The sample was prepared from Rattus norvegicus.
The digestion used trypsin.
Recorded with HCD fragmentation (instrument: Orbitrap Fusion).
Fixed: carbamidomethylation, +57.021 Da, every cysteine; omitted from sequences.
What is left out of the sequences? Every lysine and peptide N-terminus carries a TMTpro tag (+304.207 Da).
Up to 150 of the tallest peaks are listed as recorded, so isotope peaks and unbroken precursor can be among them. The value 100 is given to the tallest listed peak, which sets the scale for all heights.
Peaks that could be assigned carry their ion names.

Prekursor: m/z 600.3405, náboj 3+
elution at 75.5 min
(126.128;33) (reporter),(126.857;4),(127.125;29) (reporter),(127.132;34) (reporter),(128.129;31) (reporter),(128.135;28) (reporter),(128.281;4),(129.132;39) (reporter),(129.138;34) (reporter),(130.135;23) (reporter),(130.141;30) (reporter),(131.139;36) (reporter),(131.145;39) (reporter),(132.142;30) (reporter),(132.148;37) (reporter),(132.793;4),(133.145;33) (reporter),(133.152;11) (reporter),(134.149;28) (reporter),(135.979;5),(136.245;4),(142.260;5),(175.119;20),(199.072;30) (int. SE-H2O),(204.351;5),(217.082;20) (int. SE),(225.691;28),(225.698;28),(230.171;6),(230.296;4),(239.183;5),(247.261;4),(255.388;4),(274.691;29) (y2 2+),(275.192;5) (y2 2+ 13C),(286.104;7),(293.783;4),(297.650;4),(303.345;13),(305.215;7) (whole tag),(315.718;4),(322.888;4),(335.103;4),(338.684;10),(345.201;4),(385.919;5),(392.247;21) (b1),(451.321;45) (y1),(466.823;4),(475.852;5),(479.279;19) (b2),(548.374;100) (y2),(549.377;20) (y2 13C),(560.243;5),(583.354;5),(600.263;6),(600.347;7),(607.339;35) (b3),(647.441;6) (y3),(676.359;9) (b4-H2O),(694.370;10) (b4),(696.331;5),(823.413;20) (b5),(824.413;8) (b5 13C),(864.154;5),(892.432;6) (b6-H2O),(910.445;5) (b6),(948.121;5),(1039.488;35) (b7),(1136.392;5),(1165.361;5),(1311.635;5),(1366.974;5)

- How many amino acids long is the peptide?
  The peptide is 11 residues long.

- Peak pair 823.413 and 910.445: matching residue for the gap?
  The gap amounts to 87.032; the matching residue is serine (S) at residue mass 87.032.

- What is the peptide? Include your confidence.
  SSQSESEIVPK 0.99

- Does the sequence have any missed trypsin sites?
  None.

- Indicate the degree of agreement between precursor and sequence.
  Expected m/z 600.3396; deviation +1.5 ppm.

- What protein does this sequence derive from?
  HBS1-like protein (Hbs1l, Q6AXM7), residues 144 to 154.

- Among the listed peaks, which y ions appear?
  y1, y2 and y3.